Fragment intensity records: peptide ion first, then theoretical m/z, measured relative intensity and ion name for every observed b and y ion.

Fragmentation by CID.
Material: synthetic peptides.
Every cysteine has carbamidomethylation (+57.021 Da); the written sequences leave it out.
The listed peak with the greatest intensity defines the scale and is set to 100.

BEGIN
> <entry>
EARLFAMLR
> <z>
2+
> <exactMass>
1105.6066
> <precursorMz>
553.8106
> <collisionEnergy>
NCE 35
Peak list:
175.119 / 38 (y1), 201.087 / 2 (b2)
235.640 / 1 (b4++), 288.203 / 5 (y2)
344.692 / 4 (b6++), 357.188 / 5 (b3)
410.213 / 4 (b7++), 419.243 / 8 (y3)
453.771 / 5 (y7++), 466.755 / 4 (b8++)
470.272 / 11 (b4), 489.289 / 4 (y8++)
490.281 / 12 (y4), 617.341 / 23 (b5)
637.349 / 21 (y5), 688.378 / 56 (b6)
750.433 / 19 (y6), 819.418 / 100 (b7)
906.534 / 2 (y7), 932.502 / 99 (b8)
END

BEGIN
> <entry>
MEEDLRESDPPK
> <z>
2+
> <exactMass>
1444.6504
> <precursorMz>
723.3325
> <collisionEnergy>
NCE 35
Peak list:
244.166 / 5 (y2), 341.218 / 44 (y3)
414.714 / 1 (y7++), 528.770 / 2 (y9++)
593.291 / 2 (y10++), 601.753 / 2 (b10++)
650.280 / 7 (b11++), 941.505 / 1 (y8)
1105.447 / 100 (b9)
END

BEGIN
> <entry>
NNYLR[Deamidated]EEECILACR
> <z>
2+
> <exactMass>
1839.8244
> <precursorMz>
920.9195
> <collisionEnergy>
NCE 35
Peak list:
335.150 / 35 (y2), 392.156 / 44 (b3)
406.187 / 100 (y3), 460.709 / 2 (b7++)
505.241 / 22 (b4), 519.271 / 84 (y4)
632.355 / 21 (y5), 662.326 / 7 (b5)
668.803 / 2 (y10++), 725.345 / 1 (y11++)
791.368 / 9 (b6), 792.385 / 48 (y6)
806.877 / 30 (y12++), 833.864 / 1 (b13++)
863.898 / 7 (y13++), 1049.453 / 12 (b8)
1050.471 / 44 (y8), 1179.513 / 70 (y9)
1209.484 / 9 (b9), 1322.568 / 29 (b10)
1336.598 / 40 (y10), 1435.652 / 54 (b11)
1449.682 / 20 (y11), 1506.689 / 23 (b12)
1612.746 / 5 (y12), 1666.720 / 8 (b13)
END